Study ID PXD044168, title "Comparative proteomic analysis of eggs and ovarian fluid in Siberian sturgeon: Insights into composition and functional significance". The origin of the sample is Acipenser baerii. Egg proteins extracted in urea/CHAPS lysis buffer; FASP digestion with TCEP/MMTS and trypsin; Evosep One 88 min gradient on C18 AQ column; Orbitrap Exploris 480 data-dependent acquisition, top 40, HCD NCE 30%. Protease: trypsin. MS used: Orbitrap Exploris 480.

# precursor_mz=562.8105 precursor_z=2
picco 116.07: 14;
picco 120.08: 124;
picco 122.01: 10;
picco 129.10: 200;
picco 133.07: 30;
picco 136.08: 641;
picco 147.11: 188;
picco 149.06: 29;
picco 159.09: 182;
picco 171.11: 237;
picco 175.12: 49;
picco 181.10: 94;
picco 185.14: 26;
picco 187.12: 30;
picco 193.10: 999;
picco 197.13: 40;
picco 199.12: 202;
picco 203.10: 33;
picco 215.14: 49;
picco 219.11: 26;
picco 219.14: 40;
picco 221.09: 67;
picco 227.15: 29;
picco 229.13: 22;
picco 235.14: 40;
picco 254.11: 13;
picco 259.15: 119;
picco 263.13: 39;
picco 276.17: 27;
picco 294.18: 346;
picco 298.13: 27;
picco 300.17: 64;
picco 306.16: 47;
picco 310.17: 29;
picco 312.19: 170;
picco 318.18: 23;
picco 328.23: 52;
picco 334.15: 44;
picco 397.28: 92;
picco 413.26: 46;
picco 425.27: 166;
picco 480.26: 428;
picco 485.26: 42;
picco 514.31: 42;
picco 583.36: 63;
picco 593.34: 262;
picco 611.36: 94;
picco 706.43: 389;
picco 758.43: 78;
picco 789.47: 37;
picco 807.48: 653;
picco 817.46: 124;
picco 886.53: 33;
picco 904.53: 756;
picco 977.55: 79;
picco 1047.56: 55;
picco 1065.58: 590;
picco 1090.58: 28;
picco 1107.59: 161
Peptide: GYPTLLWFK (prob. 0.50); or GYPTLIWFK (prob. 0.50)
Mass alone cannot separate the I and L versions.
Explained peaks (first sequence): 120.08 = immonium F, 136.08 = immonium Y, 147.11 = y1+, 159.09 = immonium W, 193.10 = a2+, 197.13 = int TL-H2O, 215.14 = int TL, 221.09 = b2+, 276.17 = y2-H2O+, 294.18 = y2+, 300.17 = int LW, 306.16 = int WF-CO, 312.19 = int PTL, 334.15 = int WF, 413.26 = int LLW, 480.26 = y3+, 593.34 = y4+, 611.36 = int PTLLW, 706.43 = y5+, 758.43 = int PTLLWF, 789.47 = y6-H2O+, 807.48 = y6+, 904.53 = y7+